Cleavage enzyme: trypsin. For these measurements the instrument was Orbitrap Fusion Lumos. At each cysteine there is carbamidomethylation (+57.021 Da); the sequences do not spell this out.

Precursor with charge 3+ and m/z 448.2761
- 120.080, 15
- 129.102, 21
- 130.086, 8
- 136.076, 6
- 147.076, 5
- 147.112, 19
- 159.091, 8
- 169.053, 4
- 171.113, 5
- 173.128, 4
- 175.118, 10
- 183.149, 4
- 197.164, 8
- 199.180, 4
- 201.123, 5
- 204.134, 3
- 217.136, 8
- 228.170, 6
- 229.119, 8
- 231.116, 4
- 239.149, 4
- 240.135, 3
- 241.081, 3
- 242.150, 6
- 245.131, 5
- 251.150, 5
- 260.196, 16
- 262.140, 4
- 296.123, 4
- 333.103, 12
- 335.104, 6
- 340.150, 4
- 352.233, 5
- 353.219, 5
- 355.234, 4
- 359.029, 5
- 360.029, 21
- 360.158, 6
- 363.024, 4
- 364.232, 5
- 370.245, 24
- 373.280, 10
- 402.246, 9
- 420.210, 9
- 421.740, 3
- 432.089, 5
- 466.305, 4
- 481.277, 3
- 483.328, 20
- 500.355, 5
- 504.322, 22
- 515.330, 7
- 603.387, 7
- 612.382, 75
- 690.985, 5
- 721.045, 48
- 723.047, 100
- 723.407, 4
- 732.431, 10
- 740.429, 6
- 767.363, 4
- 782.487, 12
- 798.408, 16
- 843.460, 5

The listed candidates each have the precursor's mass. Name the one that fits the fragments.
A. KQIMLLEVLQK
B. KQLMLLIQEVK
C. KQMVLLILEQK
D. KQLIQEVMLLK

Choice D, KQLIQEVMLLK. Matches among the b and y ions: 4 for A, 4 for B, 1 for C and 9 for D.

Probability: 99%
Explained peaks:
370.245 → b(3)
504.322 → y(4)
129.102 → y(1)-H2O
483.328 → b(4)
147.112 → y(1)
260.196 → y(2)
120.080 → b(2)-H2O²⁺
732.431 → y(6)
373.280 → y(3)
130.086 → y(1)-NH3
603.387 → y(5)
740.429 → b(6)
360.158 → int. EVM
353.219 → b(3)-NH3
843.460 → y(7)-NH3
352.233 → b(3)-H2O
466.305 → b(4)-NH3
723.407 → b(6)-NH3
239.149 → b(2)-H2O
355.234 → int. QLI
240.135 → b(2)-NH3
421.740 → y(7)-H2O²⁺